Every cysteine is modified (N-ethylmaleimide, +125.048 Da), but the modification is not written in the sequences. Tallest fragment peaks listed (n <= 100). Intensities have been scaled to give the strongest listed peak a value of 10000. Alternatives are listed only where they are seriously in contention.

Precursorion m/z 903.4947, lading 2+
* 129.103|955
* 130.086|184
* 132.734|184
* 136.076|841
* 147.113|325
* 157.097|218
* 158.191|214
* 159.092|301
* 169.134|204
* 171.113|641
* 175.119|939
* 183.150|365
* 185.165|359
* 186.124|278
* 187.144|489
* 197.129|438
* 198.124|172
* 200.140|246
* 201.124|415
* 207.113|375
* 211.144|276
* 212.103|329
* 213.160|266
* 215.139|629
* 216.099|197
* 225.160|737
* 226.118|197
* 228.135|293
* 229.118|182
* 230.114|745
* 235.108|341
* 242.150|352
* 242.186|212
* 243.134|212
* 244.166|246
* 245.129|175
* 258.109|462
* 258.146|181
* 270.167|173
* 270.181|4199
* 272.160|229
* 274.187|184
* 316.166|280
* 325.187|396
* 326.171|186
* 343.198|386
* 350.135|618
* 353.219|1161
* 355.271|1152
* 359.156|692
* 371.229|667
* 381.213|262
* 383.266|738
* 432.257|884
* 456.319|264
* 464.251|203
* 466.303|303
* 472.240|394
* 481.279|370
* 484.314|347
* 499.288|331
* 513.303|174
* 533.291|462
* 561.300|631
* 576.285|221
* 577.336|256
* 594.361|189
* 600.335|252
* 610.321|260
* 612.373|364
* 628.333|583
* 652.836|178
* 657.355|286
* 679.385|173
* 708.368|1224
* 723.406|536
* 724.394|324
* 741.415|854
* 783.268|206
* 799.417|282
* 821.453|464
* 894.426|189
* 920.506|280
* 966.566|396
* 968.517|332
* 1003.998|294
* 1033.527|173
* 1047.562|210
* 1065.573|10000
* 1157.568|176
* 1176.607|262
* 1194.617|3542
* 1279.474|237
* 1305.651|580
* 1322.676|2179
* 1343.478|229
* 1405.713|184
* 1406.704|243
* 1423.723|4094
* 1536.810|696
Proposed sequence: IGVITQEPFLFEGTVR (very high, 99%)
Chemical formula: C84H132N20O24 | Calculated monoisotopic mass: 1804.9723 Da | Organism: Drosophila melanogaster
Peak annotations: 129.10 = internal-GV-CO | 157.10 = internal-GV | 171.11 = b2 | 175.12 = y1 | 185.17 = internal-VI-CO | 187.14 = internal-IT-CO | 197.13 = internal-IT-H2O | 201.12 = internal-TV | 212.10 = internal-TQ-H2O | 213.16 = internal-VI | 215.14 = internal-IT | 230.11 = internal-TQ | 242.19 = a3 | 245.13 = internal-PF | 258.11 = internal-QE | 258.15 = internal-GTV | 270.18 = b3 | 274.19 = y2 | 325.19 = internal-ITQ-H2O | 343.20 = internal-ITQ | 355.27 = a4 | 359.16 = internal-TQE | 371.23 = internal-GVIT | 383.27 = b4 | 432.26 = y4 | 456.32 = a5 | 466.30 = b5-H2O | 472.24 = internal-ITQE | 484.31 = b5 | 533.29 = y9^2+ | 561.30 = y5 | 594.36 = b6-H2O | 612.37 = b6 | 652.84 = y11-H2O^2+ | 708.37 = y6 | 723.41 = b7-H2O | 724.39 = b7-NH3 | 741.42 = b7 | 821.45 = y7 | 968.52 = y8 | 1047.56 = y9-H2O | 1065.57 = y9 | 1176.61 = y10-H2O | 1194.62 = y10 | 1305.65 = y11-NH3 | 1322.68 = y11 | 1405.71 = y12-H2O | 1406.70 = y12-NH3 | 1423.72 = y12 | 1536.81 = y13

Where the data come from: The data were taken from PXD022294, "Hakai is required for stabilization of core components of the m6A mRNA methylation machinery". Sample from Drosophila melanogaster. Recorded for this sample: strain: S2R+; material: cells; genotype: control knockdown (lacZ dsRNA). The proteins were cleaved with trypsin. How were the spectra acquired? On Q Exactive Plus, using HCD.